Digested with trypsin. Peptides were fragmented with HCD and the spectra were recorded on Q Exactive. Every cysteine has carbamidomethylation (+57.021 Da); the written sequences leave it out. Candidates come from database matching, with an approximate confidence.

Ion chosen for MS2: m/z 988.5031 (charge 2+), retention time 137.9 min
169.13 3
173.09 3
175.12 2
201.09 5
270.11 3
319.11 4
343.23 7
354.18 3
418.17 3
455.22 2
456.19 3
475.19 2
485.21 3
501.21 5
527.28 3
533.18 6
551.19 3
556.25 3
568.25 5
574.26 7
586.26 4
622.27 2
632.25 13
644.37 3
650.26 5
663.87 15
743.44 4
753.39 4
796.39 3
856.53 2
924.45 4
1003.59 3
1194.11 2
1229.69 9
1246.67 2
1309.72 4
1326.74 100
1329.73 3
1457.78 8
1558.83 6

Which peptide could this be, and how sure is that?
1) VGGGM(ox)TMPPEFIVQEVLR | 0.99

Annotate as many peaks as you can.
y11 at 1326.74, y11^2 at 663.87, b7-H2O at 632.25, y10 at 1229.69, y12 at 1457.78, y13 at 1558.83, b6-H2O at 501.21, b7 at 650.26, b7-CH4SO at 586.26, y6 at 743.44, internal-GGGM(ox) at 319.11, y11-NH3 at 1309.72, y8 at 1003.59, b5-CH4SO at 354.18, y5 at 644.37, b5 at 418.17, y1 at 175.12, a7 at 622.27, y7 at 856.53, b6-CH4SO at 455.22